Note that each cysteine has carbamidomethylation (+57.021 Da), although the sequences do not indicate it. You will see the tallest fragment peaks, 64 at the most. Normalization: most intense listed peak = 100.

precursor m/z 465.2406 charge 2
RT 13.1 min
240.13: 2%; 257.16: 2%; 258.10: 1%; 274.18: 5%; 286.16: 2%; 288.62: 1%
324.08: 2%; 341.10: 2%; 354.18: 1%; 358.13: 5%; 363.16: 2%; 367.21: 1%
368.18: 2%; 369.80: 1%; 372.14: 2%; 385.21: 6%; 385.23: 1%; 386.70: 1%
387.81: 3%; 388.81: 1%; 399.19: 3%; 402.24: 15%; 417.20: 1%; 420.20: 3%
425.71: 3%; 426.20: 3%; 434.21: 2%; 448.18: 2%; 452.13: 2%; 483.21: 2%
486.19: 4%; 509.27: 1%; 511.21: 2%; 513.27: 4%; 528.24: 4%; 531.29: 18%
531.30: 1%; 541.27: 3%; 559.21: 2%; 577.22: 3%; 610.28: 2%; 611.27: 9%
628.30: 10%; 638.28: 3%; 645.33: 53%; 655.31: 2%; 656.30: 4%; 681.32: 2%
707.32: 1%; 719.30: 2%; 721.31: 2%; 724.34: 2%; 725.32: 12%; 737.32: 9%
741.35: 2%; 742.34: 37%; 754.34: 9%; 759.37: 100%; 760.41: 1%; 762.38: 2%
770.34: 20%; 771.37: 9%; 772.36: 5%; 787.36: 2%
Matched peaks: no ion series assigned
Best candidate: not identified

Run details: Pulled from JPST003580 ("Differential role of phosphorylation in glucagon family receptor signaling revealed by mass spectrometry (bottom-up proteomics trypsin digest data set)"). This sample is of Homo sapiens origin. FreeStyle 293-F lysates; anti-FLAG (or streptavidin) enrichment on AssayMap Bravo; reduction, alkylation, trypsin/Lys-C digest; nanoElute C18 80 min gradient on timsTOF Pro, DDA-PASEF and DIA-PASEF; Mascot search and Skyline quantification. Conditions of this sample: strain: FreeStyle 293-F; material: cells; treatment: vehicle (DMSO); time: 10 min. Enzyme: trypsin.